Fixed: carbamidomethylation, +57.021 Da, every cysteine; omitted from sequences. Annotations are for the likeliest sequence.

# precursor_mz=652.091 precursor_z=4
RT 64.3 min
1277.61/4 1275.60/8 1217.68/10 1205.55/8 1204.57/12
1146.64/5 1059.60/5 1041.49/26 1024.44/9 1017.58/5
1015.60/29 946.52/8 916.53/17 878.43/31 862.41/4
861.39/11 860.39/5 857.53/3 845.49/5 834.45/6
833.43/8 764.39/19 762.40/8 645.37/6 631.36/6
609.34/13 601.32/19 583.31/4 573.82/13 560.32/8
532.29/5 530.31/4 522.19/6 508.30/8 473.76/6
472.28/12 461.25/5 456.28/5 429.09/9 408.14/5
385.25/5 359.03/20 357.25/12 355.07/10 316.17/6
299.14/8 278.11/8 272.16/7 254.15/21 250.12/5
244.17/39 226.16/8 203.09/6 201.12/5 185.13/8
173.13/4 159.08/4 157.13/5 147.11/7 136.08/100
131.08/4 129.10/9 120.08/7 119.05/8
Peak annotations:
imm. F	120.08
y1-H2O+	129.10
a2+	131.08
imm. Y	136.08
y1+	147.11
int(LA-CO)	157.13
b2+	159.08
int(SL-CO)	173.13
int(LA)	185.13
int(SL)	201.12
int(MA)	203.09
y2-H2O+	226.16
y2+	244.17
int(YN-CO)	250.12
b3-H2O+	254.15
b3+	272.16
int(YN)	278.11
int(MAL)	316.17
y3+	357.25
b4+	385.25
int(YED)	408.14
b5+	456.28
y4+	472.28
b11++	508.30
int(NYED)	522.19
b12++	573.82
y5-H2O+	583.31
y5+	601.32
b13++	609.34
y6+	764.39
b9+	845.49
y7-NH3+	861.39
y7+	878.43
b10+	916.53
b11+	1015.60
y8+	1041.49
b12+	1146.64
y9+	1204.57
b13+	1217.68
y10+	1275.60
Leading candidate: ASLLAGKGFAVMALAYYNYEDLPK
Estimated probability: 99%
Modified residues: none
Formula: C122H185N27O34S
Calculated mass: 2604.3298 Da
Intensity explained: 76%
Observed mass: 2604.335 Da

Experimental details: Sample: Homo sapiens. Enzymatic digestion was performed using trypsin. Peptides were fragmented with HCD.